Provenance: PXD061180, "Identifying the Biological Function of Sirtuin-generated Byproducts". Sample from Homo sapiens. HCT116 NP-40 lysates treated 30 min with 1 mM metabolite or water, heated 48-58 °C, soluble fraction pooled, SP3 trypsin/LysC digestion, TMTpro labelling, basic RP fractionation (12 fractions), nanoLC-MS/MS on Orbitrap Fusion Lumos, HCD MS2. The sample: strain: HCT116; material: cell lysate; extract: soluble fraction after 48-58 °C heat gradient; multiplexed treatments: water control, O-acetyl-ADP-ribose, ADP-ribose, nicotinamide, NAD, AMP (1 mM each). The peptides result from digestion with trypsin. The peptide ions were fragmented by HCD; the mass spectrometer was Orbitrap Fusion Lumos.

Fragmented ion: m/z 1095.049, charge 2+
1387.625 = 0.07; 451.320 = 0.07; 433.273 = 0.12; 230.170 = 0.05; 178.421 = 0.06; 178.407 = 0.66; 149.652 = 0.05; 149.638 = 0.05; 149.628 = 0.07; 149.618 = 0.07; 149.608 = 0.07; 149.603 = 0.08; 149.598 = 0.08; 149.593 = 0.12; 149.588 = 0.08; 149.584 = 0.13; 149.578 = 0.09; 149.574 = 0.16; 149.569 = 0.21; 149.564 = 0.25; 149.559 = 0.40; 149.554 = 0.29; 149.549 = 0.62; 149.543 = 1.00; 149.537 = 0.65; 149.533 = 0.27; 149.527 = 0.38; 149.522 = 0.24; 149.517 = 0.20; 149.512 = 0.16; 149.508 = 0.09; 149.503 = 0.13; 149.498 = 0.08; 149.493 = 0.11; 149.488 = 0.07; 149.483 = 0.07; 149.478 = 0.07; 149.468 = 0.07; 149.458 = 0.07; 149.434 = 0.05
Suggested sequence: [+304.2071]-QLQDSC[+57.0215]EEDLSEK[+304.2071] 60% / none of these 40%
Precursor neutral mass: 2188.083 Da
Fragment annotation:
433.273	b1
451.320	y1